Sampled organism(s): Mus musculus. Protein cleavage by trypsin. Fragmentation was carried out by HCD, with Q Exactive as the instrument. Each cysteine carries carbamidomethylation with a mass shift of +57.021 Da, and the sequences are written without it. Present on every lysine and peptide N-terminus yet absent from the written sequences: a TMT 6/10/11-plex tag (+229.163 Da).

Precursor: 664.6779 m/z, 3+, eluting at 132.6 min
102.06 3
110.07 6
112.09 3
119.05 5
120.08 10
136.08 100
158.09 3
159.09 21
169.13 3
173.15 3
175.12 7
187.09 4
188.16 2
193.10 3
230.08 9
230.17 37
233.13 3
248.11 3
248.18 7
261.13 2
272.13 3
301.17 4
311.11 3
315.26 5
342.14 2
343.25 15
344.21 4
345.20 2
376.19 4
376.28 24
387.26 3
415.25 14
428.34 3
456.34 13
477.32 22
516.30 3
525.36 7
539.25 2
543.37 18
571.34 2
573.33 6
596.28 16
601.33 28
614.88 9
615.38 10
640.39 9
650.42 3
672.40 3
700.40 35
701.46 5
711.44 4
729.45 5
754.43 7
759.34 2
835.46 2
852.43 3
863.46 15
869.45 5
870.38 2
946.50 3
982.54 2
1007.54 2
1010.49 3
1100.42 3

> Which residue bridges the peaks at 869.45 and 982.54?
They sit 113.09 apart, and that matches leucine or isoleucine (L/I) (residue mass 113.08).

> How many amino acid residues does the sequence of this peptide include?
It has 12 residues.

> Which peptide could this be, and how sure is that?
NAWVYM[Oxidation]LDNYTK (confidence 99%)

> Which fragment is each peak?
immonium Y (136.08), immonium W (159.09), intact tag (230.17), int(M[Oxidation]L-CO) (233.13), int(M[Oxidation]L) (261.13), int(YM[Oxidation]) (311.11), b1 (344.21), y1 (376.28), a2 (387.26), b2 (415.25), y2 (477.32), a3 (573.33), b3 (601.33), y3 (640.39), a4 (672.40), b4 (700.40), y4 (754.43), a5 (835.46), y5-NH3 (852.43), b5 (863.46), y5 (869.45), b6-CH4SO (946.50), y6 (982.54), b6 (1010.49)

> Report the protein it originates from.
Methylsterol monooxygenase 1 (Msmo1, Q9CRA4), residues 35 to 46.

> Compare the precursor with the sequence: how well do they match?
The expected m/z is 664.6816, making the error -5.5 ppm.